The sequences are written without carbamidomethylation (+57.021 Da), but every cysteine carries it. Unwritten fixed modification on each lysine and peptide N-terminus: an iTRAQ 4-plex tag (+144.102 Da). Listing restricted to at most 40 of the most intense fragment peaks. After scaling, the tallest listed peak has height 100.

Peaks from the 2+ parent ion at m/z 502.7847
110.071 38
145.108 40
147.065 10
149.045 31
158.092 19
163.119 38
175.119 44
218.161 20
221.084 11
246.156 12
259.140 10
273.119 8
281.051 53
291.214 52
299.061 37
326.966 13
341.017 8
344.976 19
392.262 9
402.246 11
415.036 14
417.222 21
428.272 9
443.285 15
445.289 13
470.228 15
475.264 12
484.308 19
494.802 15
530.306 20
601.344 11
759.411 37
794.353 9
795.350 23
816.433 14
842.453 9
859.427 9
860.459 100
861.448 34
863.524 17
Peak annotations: y1 175.119, y4 475.264, y7 759.411, b1 246.156, b3 417.222, b4 530.306, b5 601.344, y1-NH3 158.092, y2-NH3 259.140, a1 218.161, intact tag 145.108
Possible peptides:
- TGNLAQTR (confidence 0.99)
Elemental formula: C38[13C]3H73N14[15N]O14; Precursor mass error: +1.6 ppm; Bonds covered: 5 of 7; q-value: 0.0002; Order taken from the database: G2-N3, Q6-T7

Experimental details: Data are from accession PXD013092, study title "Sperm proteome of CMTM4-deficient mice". Sample species: Mus musculus. Sample details: material: sperm; itraq mix: Cmtm4 knockout and wild type. Proteins were subjected to digestion with trypsin. These spectra were measured on Q Exactive.